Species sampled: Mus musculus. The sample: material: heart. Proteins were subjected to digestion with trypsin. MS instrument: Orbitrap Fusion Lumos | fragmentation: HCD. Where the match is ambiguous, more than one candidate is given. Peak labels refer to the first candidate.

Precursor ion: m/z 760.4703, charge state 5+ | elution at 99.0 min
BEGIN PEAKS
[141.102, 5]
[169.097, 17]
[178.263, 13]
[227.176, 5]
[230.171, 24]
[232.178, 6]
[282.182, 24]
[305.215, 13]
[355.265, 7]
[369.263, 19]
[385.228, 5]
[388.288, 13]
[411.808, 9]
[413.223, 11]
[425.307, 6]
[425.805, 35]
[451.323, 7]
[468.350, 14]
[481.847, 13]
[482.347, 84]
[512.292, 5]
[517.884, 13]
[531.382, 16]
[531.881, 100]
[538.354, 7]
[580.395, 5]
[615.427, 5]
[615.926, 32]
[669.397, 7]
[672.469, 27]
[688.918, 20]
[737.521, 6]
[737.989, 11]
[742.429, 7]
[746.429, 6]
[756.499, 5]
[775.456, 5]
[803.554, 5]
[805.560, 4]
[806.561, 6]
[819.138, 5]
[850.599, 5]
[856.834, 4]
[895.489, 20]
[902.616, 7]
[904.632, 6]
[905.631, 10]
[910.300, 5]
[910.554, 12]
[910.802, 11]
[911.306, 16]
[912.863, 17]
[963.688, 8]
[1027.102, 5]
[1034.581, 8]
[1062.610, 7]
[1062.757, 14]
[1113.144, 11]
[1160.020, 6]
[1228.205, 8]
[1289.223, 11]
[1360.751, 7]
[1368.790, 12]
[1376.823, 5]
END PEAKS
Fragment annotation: y1+ +K(tmtpro) at 451.32, y2+ +S at 538.35, y3+ +M at 669.40, y5+ +PE at 895.49, y9+ at 1376.82, y9++ at 688.92, y10++ +D at 746.43, y12++ +EK(tmtpro) at 1027.10, y14++ +TA at 1113.14, y14+++ at 742.43, y15+++ +V at 775.46, y16++ +M at 1228.21, y16+++ at 819.14, y17+++ +L at 856.83, y19++ +PA at 1368.79, y19+++ at 912.86, b1+ +(tmtpro)-K(tmtpro) at 737.52, b1++ at 369.26, b2+ +I at 850.60, b2++ at 425.81, b3+ +L at 963.69, b3++ at 482.35, b4+ +V at 1062.76, b4++ at 531.88, b6++ +PA at 615.93, b7++ +L at 672.47, b8++ +M at 737.99, int. PA-CO at 141.10, int. PA at 169.10, int. IL at 227.18, int. PAL at 282.18, int. PALM at 413.22, int. PALMV at 512.29, cleaved tag at 305.22
Shortlist:
1. (tmtpro)-K(tmtpro)ILVPALMVTAEK(tmtpro)DIVLRPEMSK(tmtpro), 0.99
Molecular formula: C148[13C]28H305N33[15N]8O44S2
Precursor mass error: +3.1 ppm
Measured neutral mass: 3797.315 Da
Residues whose order the peaks leave open: P5-A6, T10-A11, E12-K13, I15-R18, P19-E20